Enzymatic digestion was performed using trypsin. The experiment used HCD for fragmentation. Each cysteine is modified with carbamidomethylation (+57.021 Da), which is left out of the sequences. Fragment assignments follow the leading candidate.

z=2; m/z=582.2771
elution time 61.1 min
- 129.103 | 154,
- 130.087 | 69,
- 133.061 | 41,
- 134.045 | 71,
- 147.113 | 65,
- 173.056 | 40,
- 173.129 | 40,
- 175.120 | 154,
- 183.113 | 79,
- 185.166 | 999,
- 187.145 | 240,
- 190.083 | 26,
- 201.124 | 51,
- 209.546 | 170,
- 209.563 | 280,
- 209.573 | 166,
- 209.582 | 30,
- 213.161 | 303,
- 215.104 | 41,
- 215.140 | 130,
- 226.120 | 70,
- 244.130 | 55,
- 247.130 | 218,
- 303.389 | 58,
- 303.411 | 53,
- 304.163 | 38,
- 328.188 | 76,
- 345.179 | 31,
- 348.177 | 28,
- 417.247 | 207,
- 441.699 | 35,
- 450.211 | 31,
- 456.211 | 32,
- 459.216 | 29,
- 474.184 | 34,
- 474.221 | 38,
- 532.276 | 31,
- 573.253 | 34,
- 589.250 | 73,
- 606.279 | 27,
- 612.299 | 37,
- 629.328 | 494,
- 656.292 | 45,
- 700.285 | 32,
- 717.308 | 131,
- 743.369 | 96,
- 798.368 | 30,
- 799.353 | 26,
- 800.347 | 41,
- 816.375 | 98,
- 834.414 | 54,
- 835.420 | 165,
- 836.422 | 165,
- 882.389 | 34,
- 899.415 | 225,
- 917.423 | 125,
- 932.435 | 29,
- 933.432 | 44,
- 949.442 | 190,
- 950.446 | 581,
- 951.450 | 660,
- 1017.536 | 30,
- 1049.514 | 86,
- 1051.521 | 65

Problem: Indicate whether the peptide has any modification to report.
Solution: No, nothing to report.

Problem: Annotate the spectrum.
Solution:
| m/z | ion |
|---|---|
| 134.045 | y1 |
| 247.130 | y2 |
| 348.177 | y3 |
| 244.130 | b2 |
| 345.179 | b3 |
| 474.221 | b4 |
| 589.250 | b5 |
| 717.308 | b6 |
| 816.375 | b7 |
| 917.423 | b8 |
| 459.216 | b8^2 |
| 226.120 | b2-H2O |
| 456.211 | b4-H2O |
| 700.285 | b6-NH3 |
| 798.368 | b7-H2O |
| 799.353 | b7-NH3 |
| 899.415 | b8-H2O |
| 450.211 | b8-H2O^2 |

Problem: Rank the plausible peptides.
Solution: DKTEDQVTID
Confidence: near certain, 99%

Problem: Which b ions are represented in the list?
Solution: b2, b3, b4, b5, b6, b7 and b8.

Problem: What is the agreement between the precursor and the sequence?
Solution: Error +3.7 ppm vs. calculated m/z 582.2750.

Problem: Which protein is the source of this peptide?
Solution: Isocitrate dehydrogenase [NADP] (Idh, B7Z0E0), residues 113 to 122 (other genes whose proteins hold it: 1).